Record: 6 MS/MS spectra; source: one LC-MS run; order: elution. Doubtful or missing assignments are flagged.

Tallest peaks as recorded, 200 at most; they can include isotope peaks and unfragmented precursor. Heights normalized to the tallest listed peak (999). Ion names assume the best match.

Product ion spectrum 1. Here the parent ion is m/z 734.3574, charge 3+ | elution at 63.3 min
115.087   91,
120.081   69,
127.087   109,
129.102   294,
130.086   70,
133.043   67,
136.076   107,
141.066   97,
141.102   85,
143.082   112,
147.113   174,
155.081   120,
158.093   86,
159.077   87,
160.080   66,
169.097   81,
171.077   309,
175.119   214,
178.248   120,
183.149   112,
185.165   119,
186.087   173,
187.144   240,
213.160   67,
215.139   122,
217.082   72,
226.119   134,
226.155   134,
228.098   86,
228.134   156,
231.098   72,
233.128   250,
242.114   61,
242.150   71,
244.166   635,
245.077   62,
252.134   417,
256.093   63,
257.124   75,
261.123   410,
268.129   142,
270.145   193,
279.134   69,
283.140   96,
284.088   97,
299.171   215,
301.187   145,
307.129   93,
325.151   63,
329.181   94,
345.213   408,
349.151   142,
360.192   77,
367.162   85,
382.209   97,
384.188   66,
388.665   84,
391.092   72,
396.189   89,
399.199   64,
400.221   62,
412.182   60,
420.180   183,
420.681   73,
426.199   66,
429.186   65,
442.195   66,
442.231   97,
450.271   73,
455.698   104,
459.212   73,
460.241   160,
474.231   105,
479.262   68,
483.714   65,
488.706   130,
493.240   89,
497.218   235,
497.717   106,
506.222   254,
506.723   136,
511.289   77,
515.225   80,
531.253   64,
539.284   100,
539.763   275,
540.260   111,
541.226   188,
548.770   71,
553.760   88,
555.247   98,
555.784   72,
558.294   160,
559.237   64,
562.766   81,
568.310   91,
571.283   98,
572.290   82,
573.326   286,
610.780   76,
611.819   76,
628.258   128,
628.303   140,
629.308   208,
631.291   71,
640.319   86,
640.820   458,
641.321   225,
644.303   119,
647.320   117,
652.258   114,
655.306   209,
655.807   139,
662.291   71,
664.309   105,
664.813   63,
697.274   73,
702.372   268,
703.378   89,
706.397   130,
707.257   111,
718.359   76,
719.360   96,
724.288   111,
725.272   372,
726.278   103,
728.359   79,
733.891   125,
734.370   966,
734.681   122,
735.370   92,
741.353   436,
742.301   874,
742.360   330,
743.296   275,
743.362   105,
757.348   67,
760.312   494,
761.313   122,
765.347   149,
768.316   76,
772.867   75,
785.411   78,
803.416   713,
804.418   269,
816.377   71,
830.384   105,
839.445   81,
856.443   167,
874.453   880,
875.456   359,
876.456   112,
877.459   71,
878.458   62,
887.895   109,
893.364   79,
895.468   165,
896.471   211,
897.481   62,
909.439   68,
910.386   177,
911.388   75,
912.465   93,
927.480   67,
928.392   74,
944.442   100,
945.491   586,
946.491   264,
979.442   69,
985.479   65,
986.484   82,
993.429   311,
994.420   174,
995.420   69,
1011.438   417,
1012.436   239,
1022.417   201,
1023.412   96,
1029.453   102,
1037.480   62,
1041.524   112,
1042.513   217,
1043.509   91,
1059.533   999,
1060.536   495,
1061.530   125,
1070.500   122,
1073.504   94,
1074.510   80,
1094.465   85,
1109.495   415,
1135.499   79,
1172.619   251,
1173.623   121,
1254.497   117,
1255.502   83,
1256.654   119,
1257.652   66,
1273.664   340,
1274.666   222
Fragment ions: y1 (147.113), y2 (244.166), y3 (345.213), y4 (460.241), y5 (573.326), y6 (702.372), y7 (803.416), y8 (874.453), y9 (945.491), y10 (1059.533), y11 (1172.619), y12 (1273.664), b4 (559.237), b6 (760.312), b7 2+ (429.186), b9 (1029.453), b9 2+ (515.225), b12 2+ (664.309), y1-H2O (129.102), y1-NH3 (130.086), y2-H2O (226.155), y4-H2O (442.231), y7-H2O (785.411), y8-H2O (856.443), y9-H2O (927.480), y10-H2O (1041.524), y10-NH3 (1042.513), b2-H2O (284.088), b3-H2O (412.182), b4-H2O (541.226), b5-H2O (628.258), b6-H2O (742.301), b7-H2O 2+ (420.180), b8-H2O (910.386), b8-H2O 2+ (455.698), b9-H2O (1011.438), b9-H2O 2+ (506.222), b10-H2O 2+ (562.766), b12-H2O 2+ (655.306), b14-H2O 2+ (741.353), a1 (159.077), precursor-H2O 3+ (728.359), internal AA-CO (115.087), internal PA-CO (141.102), internal AA (143.082), internal NA-CO (158.093), internal PA (169.097), internal NA (186.087), internal TI-CO (187.144), internal TI (215.139), internal ES (217.082), internal IN (228.134), internal TE (231.098), internal PAT-H2O (252.134), internal NAA (257.124), internal PAT (270.145), internal NPA (283.140), internal INA (299.171), internal TIN (329.181), internal NPAT (384.188), internal ATIN (400.221), internal TELD (459.212), internal PATINA (568.310), b7-H2O 2+ iso1 (420.681), b9-H2O 2+ iso1 (506.723), b12-H2O 2+ iso1 (655.807), b12 2+ iso1 (664.813), y6 iso1 (703.378), b6 iso1 (761.313), y7 iso1 (804.418), y8 iso1 (875.456), y8 iso2 (876.456), y8 iso3 (877.459), b8-H2O iso1 (911.388), y9 iso1 (946.491), b9-H2O iso1 (1012.436), y10-NH3 iso1 (1043.509), y10 iso1 (1060.536), y10 iso2 (1061.530), y11 iso1 (1173.623), y12 iso1 (1274.666)
Top hit: (+57.02)-EDKESNPATINAATELDTPK
Assignment confidence: 50%
Lower-ranked matches: E(+57.02)DKESNPATINAATELDTPK 10%; ED(+57.02)KESNPATINAATELDTPK 5%
Observed mass: 2200.050 Da

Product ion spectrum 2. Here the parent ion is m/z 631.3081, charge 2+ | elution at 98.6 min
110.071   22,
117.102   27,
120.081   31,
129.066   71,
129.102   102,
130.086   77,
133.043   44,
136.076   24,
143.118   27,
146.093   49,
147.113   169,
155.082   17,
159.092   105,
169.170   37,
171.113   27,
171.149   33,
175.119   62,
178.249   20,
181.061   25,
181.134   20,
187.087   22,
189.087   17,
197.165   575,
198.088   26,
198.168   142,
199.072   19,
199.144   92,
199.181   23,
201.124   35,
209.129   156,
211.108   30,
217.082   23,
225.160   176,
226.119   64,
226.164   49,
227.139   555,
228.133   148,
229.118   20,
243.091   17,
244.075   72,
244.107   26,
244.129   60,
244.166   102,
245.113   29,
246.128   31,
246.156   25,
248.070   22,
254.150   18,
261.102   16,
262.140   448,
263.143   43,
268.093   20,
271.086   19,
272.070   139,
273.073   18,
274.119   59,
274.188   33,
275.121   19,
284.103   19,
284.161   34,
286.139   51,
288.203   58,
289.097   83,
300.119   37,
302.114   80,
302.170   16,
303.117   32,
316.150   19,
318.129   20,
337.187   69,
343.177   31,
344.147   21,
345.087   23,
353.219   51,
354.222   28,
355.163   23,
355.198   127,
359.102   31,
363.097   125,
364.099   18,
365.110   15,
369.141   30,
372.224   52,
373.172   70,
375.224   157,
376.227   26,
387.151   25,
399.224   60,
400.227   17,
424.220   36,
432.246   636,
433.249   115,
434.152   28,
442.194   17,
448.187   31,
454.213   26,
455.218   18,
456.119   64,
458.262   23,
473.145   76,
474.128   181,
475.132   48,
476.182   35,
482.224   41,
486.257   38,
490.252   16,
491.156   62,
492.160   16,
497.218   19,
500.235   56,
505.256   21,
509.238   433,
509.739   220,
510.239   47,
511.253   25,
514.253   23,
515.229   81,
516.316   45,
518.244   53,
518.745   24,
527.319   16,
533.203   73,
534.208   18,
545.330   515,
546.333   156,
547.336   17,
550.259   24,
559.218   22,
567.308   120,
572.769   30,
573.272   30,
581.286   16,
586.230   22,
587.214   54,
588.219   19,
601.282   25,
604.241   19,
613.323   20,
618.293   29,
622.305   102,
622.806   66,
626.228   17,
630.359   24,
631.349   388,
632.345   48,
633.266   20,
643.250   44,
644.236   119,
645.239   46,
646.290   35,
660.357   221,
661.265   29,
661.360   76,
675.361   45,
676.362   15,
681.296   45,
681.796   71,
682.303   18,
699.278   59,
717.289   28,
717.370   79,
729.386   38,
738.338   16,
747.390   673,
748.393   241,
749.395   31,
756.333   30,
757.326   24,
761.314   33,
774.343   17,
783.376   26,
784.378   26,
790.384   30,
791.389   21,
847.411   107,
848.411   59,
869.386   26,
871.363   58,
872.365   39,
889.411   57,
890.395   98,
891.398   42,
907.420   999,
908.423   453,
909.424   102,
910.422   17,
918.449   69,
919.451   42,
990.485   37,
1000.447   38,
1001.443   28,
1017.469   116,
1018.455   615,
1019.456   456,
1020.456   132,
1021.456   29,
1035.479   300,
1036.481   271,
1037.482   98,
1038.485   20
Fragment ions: y1 (147.113), y2 (262.140), y3 (375.224), y4 (432.246), y5 (545.330), y6 (660.357), y7 (747.390), y8 (907.420), y8 2+ (454.213), y9 (1035.479), y9 2+ (518.244), b2 (227.139), b3 (355.198), b4 (515.229), b6 (717.289), y1-H2O (129.102), y1-NH3 (130.086), y2-H2O (244.129), y2-NH3 (245.113), y5-H2O (527.319), y7-H2O (729.386), y8-H2O (889.411), y8-NH3 (890.395), y9-H2O (1017.469), y9-NH3 (1018.455), y9-H2O 2+ (509.238), b2-H2O (209.129), b3-H2O (337.187), b4-H2O (497.218), b6-H2O (699.278), b8-H2O (869.386), a2 (199.144), precursor-H2O 2+ (622.305), internal LG-CO (143.118), internal LG (171.113), internal DL-CO (201.124), internal VQ (228.133), internal DL (229.118), internal C(+57.02)S (248.070), internal QC(+57.02)-CO (261.102), internal DLG (286.139), internal QC(+57.02) (289.097), internal SDL (316.150), internal C(+57.02)SD-H2O (345.087), internal C(+57.02)SD (363.097), internal SDLG (373.172), internal DLGL (399.224), internal C(+57.02)SDL (476.182), internal QC(+57.02)SD (491.156), imm(C(cam)) (133.043), y2 iso1 (263.143), internal C(+57.02)SD iso1 (364.099), y3 iso1 (376.227), internal DLGL iso1 (400.227), y4 iso1 (433.249), internal QC(+57.02)SD iso1 (492.160), y9-H2O 2+ iso1 (509.739), y9-H2O 2+ iso2 (510.239), y9 2+ iso1 (518.745), y5 iso1 (546.333), y5 iso2 (547.336), precursor-H2O 2+ iso1 (622.806), y6 iso1 (661.360), y7 iso1 (748.393), y7 iso2 (749.395), y8-NH3 iso1 (891.398), y8 iso1 (908.423), y8 iso2 (909.424), y8 iso3 (910.422), y9-NH3 iso1 (1019.456), y9-NH3 iso2 (1020.456), y9-NH3 iso3 (1021.456), y9 iso1 (1036.481), y9 iso2 (1037.482), y9 iso3 (1038.485)
Top hit: (+27.99)-VVQC(+57.02)SDLGLDK
Assignment confidence: 85%
Monoisotopic mass: 1260.6020 Da
Intensity explained: 64%
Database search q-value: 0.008
Taxon: Homo sapiens
Observed mass: 1260.602 Da

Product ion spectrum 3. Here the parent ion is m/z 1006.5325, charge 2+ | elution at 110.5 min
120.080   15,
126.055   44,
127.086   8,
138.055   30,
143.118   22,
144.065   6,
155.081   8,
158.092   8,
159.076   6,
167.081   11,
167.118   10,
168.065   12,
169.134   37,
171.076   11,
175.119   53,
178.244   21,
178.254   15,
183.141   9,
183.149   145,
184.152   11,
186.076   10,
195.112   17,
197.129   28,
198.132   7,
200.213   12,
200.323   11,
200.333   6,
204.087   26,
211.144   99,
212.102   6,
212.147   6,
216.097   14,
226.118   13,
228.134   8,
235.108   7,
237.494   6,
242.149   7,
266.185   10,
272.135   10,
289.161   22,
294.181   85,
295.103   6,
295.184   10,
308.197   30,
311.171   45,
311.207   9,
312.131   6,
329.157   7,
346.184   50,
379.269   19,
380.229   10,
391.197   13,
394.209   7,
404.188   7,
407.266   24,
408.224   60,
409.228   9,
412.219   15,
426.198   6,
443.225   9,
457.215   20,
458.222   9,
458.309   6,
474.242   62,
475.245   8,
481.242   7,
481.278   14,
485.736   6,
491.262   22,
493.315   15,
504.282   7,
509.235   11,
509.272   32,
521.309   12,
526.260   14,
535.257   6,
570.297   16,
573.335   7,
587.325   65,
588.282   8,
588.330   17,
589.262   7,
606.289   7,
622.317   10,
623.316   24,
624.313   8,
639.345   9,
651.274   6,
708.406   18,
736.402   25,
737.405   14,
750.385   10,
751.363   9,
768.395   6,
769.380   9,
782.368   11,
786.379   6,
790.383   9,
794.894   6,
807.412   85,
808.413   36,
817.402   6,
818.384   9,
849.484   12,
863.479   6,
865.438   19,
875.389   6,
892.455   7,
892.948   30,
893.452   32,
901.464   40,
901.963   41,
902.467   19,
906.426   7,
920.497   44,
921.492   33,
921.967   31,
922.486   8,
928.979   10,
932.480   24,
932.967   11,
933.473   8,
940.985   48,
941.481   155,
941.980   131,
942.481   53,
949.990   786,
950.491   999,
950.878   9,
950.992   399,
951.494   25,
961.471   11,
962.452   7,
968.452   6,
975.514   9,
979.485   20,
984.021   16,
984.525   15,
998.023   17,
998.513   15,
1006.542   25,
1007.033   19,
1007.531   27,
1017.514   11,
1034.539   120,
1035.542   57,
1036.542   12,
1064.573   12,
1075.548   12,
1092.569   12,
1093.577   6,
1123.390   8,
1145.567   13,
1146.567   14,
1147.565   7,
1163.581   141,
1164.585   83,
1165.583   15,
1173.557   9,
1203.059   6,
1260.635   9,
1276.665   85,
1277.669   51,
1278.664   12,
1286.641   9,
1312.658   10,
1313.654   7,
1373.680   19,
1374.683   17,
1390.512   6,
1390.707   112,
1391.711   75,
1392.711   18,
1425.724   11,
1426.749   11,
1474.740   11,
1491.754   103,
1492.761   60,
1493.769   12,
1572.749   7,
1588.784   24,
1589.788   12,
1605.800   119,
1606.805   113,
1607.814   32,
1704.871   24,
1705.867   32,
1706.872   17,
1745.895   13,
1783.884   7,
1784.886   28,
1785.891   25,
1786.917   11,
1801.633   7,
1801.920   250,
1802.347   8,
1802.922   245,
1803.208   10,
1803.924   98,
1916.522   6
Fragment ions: none made
Top hit: unassigned
Observed mass: 2011.050 Da

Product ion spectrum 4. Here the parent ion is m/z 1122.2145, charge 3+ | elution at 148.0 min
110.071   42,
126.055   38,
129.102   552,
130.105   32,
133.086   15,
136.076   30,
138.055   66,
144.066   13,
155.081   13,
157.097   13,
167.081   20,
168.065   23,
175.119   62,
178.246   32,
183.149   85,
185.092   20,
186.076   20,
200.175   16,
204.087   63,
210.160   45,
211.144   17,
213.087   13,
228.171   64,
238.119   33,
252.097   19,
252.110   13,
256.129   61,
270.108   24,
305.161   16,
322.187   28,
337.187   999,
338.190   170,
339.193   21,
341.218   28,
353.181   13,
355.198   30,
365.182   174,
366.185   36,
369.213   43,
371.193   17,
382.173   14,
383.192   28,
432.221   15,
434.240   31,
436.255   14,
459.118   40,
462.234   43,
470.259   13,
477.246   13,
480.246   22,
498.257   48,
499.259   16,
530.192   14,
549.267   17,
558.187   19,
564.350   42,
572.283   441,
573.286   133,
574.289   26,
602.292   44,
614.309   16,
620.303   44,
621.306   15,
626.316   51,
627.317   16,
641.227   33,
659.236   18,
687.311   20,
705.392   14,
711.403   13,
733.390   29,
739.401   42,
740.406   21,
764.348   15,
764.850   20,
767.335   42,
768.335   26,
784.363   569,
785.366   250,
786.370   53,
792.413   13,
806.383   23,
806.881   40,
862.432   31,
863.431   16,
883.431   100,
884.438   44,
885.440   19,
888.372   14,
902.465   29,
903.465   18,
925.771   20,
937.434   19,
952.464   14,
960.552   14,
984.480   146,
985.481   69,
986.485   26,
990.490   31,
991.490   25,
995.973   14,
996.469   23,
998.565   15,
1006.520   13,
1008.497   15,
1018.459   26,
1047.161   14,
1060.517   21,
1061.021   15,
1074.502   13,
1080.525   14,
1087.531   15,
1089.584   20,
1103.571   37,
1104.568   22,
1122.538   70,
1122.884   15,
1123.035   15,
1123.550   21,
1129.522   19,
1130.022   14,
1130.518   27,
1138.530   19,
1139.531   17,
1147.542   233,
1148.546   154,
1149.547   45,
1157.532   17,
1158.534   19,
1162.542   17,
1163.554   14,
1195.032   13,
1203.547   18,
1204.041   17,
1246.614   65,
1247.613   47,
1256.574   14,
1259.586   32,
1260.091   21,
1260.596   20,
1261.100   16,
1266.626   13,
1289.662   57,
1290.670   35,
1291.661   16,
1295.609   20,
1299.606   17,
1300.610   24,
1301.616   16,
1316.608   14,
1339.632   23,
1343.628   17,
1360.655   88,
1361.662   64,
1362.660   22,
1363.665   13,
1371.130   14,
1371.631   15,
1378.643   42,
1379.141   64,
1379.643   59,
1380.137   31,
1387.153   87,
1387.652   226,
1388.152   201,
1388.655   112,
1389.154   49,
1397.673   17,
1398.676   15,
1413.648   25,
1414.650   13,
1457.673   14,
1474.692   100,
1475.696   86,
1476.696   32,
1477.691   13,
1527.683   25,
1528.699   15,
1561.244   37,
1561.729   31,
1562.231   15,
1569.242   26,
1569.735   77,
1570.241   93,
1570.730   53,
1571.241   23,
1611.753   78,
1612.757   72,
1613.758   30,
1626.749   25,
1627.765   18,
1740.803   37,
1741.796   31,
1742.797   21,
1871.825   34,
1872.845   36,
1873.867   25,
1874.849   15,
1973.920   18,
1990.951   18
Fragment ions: y1 (175.119), y2 (322.187), y4 (572.283), y5 (687.311), y6 (784.363), y7 (883.431), y8 (984.480), y9 (1147.542), y10 (1246.614), y11 (1360.655), y12 (1474.692), y13 (1611.753), y13 2+ (806.383), y14 (1740.803), y15 (1871.825), y17 2+ (1074.502), y18 2+ (1138.530), y20 2+ (1259.586), y23 2+ (1387.153), y27 2+ (1569.242), b2 (228.171), b10 (960.552), b11 (1089.584), y2-NH3 (305.161), y6-NH3 (767.335), y9-H2O (1129.522), y9-NH3 (1130.518), y11-NH3 (1343.628), y12-NH3 (1457.673), y23-NH3 2+ (1378.643), b2-H2O (210.160), b2-NH3 (211.144), b5-NH3 (462.234), a2 (200.175), internal PS-CO (157.097), internal PS-H2O (167.081), internal PS (185.092), internal PD (213.087), internal PSA-H2O (238.119), internal PD(-18.01)G (252.097), internal HN (252.110), internal PSA (256.129), internal LEQ-H2O (353.181), internal GLPS (355.198), internal PD(-18.01)GL (365.182), internal LPSA (369.213), internal LEQ (371.193), internal PSALE (498.257), internal PD(-18.01)GLPS (549.267), internal PSALEQ (626.316), imm(H) (110.071), imm(Y) (136.076), internal PD(-18.01)GL iso1 (366.185), internal PSALE iso1 (499.259), y4 iso1 (573.286), y4 iso2 (574.289), internal PSALEQ iso1 (627.317), y6-NH3 iso1 (768.335), y6 iso1 (785.366), y6 iso2 (786.370), y13 2+ iso1 (806.881), y7 iso1 (884.438), y7 iso2 (885.440), y8 iso1 (985.481), y8 iso2 (986.485), y9 iso1 (1148.546), y9 iso2 (1149.547), y10 iso1 (1247.613), y20 2+ iso1 (1260.091), y20 2+ iso2 (1260.596), y20 2+ iso3 (1261.100), y11 iso1 (1361.662), y11 iso2 (1362.660), y11 iso3 (1363.665), y23-NH3 2+ iso1 (1379.141), y23-NH3 2+ iso2 (1379.643), y23-NH3 2+ iso3 (1380.137), y23 2+ iso1 (1387.652), y23 2+ iso2 (1388.152), y23 2+ iso3 (1388.655), y12 iso1 (1475.696), y12 iso2 (1476.696), y12 iso3 (1477.691), y27 2+ iso1 (1569.735), y27 2+ iso2 (1570.241), y27 2+ iso3 (1570.730), y13 iso1 (1612.757), y13 iso2 (1613.758), y14 iso1 (1741.796), y14 iso2 (1742.797)
Top hit: KVPD(-18.01)GLPSALEQLYMEHNNVYTVPDSYFR
Assignment confidence: 80%
Observed mass: 3363.622 Da

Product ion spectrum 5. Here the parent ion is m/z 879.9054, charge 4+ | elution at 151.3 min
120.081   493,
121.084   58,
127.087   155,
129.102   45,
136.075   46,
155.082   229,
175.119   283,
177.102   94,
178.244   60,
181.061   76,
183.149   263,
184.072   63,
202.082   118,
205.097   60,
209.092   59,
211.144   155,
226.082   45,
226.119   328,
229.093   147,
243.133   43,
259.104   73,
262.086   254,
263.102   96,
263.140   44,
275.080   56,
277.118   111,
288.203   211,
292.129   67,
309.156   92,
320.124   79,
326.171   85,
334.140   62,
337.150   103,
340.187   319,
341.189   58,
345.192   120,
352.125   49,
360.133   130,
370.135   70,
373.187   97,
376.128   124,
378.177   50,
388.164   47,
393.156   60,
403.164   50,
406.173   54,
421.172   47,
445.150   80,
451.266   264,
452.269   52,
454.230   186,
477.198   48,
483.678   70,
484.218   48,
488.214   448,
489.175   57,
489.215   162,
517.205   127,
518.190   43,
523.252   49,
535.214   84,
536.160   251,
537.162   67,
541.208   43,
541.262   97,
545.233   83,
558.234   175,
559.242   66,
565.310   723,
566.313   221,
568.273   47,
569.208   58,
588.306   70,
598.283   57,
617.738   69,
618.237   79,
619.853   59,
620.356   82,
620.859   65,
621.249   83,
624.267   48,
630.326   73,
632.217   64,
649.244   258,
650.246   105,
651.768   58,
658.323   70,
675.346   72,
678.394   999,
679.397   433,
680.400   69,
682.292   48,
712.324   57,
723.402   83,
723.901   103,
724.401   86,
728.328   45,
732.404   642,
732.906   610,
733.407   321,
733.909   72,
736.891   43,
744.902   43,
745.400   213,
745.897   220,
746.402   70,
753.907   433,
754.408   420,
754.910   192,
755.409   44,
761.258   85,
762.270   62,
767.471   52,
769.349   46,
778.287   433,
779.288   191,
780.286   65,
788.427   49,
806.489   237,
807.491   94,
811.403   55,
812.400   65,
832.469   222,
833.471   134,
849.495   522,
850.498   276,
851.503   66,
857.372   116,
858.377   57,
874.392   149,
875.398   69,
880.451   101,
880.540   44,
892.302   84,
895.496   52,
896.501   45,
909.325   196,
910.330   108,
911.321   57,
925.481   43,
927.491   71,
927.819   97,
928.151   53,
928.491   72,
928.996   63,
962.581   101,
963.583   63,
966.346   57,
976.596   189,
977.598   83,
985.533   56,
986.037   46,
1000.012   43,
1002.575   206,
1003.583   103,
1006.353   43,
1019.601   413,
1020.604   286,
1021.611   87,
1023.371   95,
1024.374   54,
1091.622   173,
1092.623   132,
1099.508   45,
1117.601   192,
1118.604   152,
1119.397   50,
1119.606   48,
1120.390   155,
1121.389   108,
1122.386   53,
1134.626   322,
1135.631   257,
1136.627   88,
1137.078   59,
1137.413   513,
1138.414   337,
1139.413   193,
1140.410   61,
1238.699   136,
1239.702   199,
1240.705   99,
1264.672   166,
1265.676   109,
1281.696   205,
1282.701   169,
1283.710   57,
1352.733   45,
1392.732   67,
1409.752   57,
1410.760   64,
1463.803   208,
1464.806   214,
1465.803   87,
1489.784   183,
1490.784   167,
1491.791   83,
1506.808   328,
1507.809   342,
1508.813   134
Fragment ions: y1 (175.119), y2 (288.203), y3 (451.266), y4 (565.310), y5 (678.394), y6 (849.495), y7 (962.581), y8 (1019.601), y9 (1134.626), y10 (1281.696), y11 (1352.733), y12 (1409.752), y13 (1506.808), y13 2+ (753.907), b2 (262.086), b3 (376.128), b4 (536.160), b5 (649.244), b6 (778.287), b7 (909.325), b8 (966.346), b9 (1023.371), b10 (1137.413), y6-NH3 (832.469), y8-NH3 (1002.575), y9-NH3 (1117.601), y10-NH3 (1264.672), y12-NH3 (1392.732), y13-NH3 (1489.784), y13-H2O 2+ (744.902), y13-NH3 2+ (745.400), b5-NH3 (632.217), b6-NH3 (761.258), b7-NH3 (892.302), b9-NH3 (1006.353), b10-H2O (1119.397), b10-NH3 (1120.390), a5 (621.249), internal PG-CO (127.087), internal PG (155.082), internal GF-CO (177.102), internal PL-CO (183.149), internal NS-H2O (184.072), internal NS (202.082), internal GF (205.097), internal PL (211.144), internal PGA (226.119), internal GGN (229.093), internal IE (243.133), internal NSG (259.104), internal FD (263.102), internal NC(+57.02) (275.080), internal FE (277.118), internal SGF (292.129), internal FDG (320.124), internal GFE (334.140), internal PLE (340.187), internal MGGN (360.133), internal PGAF (373.187), internal NC(+57.02)I (388.164), internal C(+57.02)IE (403.164), internal NSGF (406.173), internal SGFE (421.172), internal NPLE (454.230), internal PGAFD (488.214), internal NC(+57.02)IE (517.205), internal PLENS (541.262), internal PGAFDG (545.233), internal PLENSG (598.283), imm(F) (120.081), imm(Y) (136.075), imm(F) iso1 (121.084), internal PLE iso1 (341.189), y3 iso1 (452.269), internal PGAFD iso1 (489.215), b4 iso1 (537.162), y4 iso1 (566.313), b5 iso1 (650.246), y5 iso1 (679.397), y5 iso2 (680.400), y13-NH3 2+ iso1 (745.897), y13-NH3 2+ iso2 (746.402), y13 2+ iso1 (754.408), y13 2+ iso2 (754.910), y13 2+ iso3 (755.409), b6 iso1 (779.288), b6 iso2 (780.286), y6-NH3 iso1 (833.471), y6 iso1 (850.498), y6 iso2 (851.503), b7 iso1 (910.330), y7 iso1 (963.583), y8-NH3 iso1 (1003.583), y8 iso1 (1020.604), y8 iso2 (1021.611), b9 iso1 (1024.374), y9-NH3 iso1 (1118.604), y9-NH3 iso2 (1119.606), b10-NH3 iso1 (1121.389), b10-NH3 iso2 (1122.386), y9 iso1 (1135.631), y9 iso2 (1136.627), b10 iso1 (1138.414), b10 iso2 (1139.413), b10 iso3 (1140.410), y10-NH3 iso1 (1265.676), y10 iso1 (1282.701), y10 iso2 (1283.710), y12 iso1 (1410.760), y13-NH3 iso1 (1490.784), y13-NH3 iso2 (1491.791), y13 iso1 (1507.809), y13 iso2 (1508.813)
Top hit: NM(+15.99)NC(+57.02)IEMGGNPLENSGFEPGAFDGLK(+43.01)LNYLR
Assignment confidence: 90%
Monoisotopic mass: 3515.5908 Da
Intensity explained: 70%
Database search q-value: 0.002
Taxon: Homo sapiens
Observed mass: 3515.592 Da

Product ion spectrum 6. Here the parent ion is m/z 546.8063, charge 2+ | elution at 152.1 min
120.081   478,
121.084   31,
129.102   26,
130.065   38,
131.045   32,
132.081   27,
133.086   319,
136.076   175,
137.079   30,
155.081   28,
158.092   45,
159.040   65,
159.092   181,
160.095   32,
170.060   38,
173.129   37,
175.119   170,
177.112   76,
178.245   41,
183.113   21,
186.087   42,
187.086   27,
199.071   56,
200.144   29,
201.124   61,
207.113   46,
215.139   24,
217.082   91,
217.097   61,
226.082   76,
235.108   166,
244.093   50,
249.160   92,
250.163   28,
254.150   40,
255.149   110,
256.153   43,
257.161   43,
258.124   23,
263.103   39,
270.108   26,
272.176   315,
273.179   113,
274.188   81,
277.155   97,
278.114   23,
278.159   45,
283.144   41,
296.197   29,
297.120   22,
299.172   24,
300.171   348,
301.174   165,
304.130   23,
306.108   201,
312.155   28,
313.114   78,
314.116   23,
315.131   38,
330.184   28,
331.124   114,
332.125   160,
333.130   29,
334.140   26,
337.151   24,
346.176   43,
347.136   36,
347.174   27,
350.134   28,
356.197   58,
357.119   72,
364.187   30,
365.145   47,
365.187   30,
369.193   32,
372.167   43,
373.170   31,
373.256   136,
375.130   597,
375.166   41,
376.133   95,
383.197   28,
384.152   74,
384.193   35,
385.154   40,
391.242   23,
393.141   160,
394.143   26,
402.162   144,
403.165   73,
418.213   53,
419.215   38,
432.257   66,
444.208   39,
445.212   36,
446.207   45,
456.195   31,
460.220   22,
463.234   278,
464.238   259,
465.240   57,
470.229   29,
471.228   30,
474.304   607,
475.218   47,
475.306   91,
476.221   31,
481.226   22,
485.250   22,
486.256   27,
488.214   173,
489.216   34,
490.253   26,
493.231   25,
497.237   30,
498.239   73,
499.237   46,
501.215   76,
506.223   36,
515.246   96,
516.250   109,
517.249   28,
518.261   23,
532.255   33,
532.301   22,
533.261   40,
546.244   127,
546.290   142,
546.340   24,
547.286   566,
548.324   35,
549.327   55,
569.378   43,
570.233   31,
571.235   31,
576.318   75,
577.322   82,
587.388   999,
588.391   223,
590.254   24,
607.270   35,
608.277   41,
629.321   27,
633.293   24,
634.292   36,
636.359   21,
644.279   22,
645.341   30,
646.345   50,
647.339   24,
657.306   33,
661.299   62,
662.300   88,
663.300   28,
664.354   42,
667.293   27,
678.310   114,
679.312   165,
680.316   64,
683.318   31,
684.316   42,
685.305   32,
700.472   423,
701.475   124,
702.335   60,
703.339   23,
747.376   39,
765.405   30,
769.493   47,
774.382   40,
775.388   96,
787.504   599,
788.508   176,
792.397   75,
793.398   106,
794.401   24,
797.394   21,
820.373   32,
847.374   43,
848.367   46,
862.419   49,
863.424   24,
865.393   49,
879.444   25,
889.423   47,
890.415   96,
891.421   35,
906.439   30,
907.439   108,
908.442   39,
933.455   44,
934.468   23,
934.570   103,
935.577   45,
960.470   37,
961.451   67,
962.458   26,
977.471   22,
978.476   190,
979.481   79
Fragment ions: y1 (175.119), y2 (274.188), y3 (373.256), y4 (474.304), y5 (587.388), y6 (700.472), y7 (787.504), y8 (934.570), b1 (159.040), b2 (306.108), b3 (393.141), b4 (506.223), y1-NH3 (158.092), y2-NH3 (257.161), y5-H2O (569.378), y7-H2O (769.493), b3-H2O (375.130), b4-H2O (488.214), a1 (131.045), a2 (278.114), a3 (365.145), internal SL-CO (173.129), internal SL-H2O (183.113), internal SL (201.124), internal FS-CO (207.113), internal LT (215.139), internal FS-H2O (217.097), internal FS (235.108), imm(F) (120.081), imm(F) iso1 (121.084), b3-H2O iso1 (376.133), b3 iso1 (394.143), y4 iso1 (475.306), b4-H2O iso1 (489.216), y5 iso1 (588.391), y6 iso1 (701.475), y7 iso1 (788.508), y8 iso1 (935.577)
Top hit: (+43.01)-DFSLLTVVR
Assignment confidence: 90%
Monoisotopic mass: 1091.5975 Da
Intensity explained: 39%
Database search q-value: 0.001
Taxon: Homo sapiens
Observed mass: 1091.598 Da

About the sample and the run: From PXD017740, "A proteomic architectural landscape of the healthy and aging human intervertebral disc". The sample analysed here came from Homo sapiens. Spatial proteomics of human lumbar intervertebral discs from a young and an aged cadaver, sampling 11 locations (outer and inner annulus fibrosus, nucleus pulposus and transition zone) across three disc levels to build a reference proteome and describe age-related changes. The enzyme used for digestion was trypsin. Precursors were fragmented using HCD; instrument: Orbitrap Fusion Lumos.